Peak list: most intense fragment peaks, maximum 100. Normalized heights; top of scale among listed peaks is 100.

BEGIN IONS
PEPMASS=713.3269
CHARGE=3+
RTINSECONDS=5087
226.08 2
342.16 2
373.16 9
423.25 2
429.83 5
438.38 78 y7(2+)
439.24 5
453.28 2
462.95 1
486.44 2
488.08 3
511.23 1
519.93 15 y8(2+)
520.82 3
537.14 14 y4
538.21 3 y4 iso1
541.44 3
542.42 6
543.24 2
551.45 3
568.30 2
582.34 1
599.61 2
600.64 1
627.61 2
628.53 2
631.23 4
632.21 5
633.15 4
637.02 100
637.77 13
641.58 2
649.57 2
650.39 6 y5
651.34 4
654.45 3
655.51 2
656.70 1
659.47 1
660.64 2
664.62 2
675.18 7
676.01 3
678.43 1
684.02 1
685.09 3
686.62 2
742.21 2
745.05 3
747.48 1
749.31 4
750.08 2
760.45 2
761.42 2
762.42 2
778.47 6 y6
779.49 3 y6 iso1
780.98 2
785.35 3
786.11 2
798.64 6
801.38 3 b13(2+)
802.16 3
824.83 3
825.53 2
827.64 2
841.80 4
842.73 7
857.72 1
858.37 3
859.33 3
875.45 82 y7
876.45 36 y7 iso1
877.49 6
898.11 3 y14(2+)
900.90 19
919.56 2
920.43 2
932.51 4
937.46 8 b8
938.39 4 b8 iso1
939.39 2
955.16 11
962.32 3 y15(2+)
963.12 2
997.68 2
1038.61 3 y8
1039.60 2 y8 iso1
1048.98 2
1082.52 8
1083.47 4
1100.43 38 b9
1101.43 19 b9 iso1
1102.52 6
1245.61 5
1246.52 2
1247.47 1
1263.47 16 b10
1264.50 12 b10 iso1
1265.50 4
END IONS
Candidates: {"ITEFSEDDYYPQINFEK": 0.99}
Modified residues: none
Formula: C98H136N20O34
Intensity explained: 49%
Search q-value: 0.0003
Species: Mesomycoplasma hyopneumoniae
Measured neutral mass: 2136.959 Da

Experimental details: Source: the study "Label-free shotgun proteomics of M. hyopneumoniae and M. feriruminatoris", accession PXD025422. Organisms in this study: Mesomycoplasma hyopneumoniae 232 and Mycoplasma feriruminatoris. The sample: strain: 232; material: cells; medium: Hayflick medium without glucose with 0.5% sodium pyruvate; time: 48 h growth. Digestion protease: trypsin. Measured on LTQ Orbitrap Velos (CID). Fragment m/z values are accurate only to about 0.5.